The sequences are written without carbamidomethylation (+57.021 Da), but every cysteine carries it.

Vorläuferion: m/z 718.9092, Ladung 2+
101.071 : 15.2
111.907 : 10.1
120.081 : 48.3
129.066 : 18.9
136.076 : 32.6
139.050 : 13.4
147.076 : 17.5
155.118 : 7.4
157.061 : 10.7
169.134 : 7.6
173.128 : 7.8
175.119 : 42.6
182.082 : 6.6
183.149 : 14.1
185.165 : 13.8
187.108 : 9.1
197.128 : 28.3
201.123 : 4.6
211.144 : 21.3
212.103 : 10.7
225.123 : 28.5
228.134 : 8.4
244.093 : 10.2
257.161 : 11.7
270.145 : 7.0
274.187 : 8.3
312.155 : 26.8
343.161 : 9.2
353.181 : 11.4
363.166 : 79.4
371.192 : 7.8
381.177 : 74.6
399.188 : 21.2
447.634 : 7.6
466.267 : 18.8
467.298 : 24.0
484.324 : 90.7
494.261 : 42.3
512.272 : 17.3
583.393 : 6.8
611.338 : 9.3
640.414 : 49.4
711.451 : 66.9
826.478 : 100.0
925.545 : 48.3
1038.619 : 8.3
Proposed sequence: (pyro)-QLSSLVDAGVPIVR (secure, 99%)
Mods: cyclisation to pyroglutamate on the N-terminus; Formula: C64H109N17O20; Bond coverage: 11 of 13; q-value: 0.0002; Measured neutral mass: 1435.804 Da; Order not shown by the fragments: Q1-L2, P11-I12
Annotation: 101.071 [immonium Q], 129.066 [internal-AG], 173.128 [internal-LS-CO], 175.119 [y1], 183.149 [internal-PI-CO], 197.128 [a2], 201.123 [internal-LS], 211.144 [internal-PI], 225.123 [b2], 228.134 [internal-AGV], 244.093 [internal-DAG], 257.161 [y2-NH3], 274.187 [y2], 312.155 [b3], 343.161 [internal-VDAG], 371.192 [a4], 381.177 [b4-H2O], 399.188 [b4], 467.298 [y4-NH3], 484.324 [y4], 494.261 [b5-H2O], 512.272 [b5], 583.393 [y5], 611.338 [b6], 640.414 [y6], 711.451 [y7], 826.478 [y8], 925.545 [y9]

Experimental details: This sample is of Synechococcus elongatus PCC 7942 = FACHB-805 origin. Sample details: strain: PCC 7942; material: isolated thylakoid membranes; genotype: wild type; medium: BG11; treatment: growth light (40 µmol photons m-2 s-1); time: 14 days. The digestion used trypsin. MS instrument: Q Exactive.